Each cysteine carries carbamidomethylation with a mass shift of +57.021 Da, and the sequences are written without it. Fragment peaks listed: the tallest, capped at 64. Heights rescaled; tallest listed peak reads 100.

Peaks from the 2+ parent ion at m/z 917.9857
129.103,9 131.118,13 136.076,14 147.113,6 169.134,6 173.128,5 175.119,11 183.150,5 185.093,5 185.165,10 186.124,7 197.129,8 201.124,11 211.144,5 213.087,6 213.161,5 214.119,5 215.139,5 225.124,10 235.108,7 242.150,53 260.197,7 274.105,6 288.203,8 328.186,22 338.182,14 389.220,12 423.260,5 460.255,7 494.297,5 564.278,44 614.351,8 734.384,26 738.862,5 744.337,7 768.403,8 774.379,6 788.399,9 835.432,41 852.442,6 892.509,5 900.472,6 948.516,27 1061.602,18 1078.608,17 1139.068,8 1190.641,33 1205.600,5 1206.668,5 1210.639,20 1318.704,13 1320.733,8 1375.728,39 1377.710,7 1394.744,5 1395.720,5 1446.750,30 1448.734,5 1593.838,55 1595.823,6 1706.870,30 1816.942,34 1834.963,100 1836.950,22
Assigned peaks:
136.076,imm Y
175.119,y1
183.150,internal-LP-CO
197.129,internal-LT-H2O
211.144,internal-LP
215.139,internal-LT
225.124,b2-NH3
242.150,b2
338.182,y2
389.220,b3
460.255,b4
564.278,y4
734.384,y6
774.379,b7
835.432,y7
852.442,y15-H2O 2+
948.516,y8
1061.602,y9
1190.641,y10
1318.704,y11
1375.728,y12
1446.750,y13
1593.838,y14
1834.963,prec
Putative peptide: IQFAGQELLTGLPEYR (0.99)
Modifications: none; Precursor mass error: -3.1 ppm; Explained intensity: 61%; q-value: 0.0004; Protein: Uncharacterized protein (SMACR_03939, A0A8S9A350); Residues: 407-422; Observed mass: 1833.957 Da; Residues whose order the peaks leave open: I1-Q2, G11-L12, P13-E14

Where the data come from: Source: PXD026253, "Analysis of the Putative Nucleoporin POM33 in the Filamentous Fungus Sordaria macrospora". In terms of species, the sample is from Sordaria macrospora. The sample: material: mycelium; medium: biomalt maize medium (BMM), liquid; time: 3 days growth; extract: anti-TagRFP-T pulldown, in-gel tryptic digest. Enzymatic digestion was performed using trypsin. Spectra were acquired on Q Exactive HF. Processing: isotope clusters collapsed and converted to charge 1; other peaks left as measured.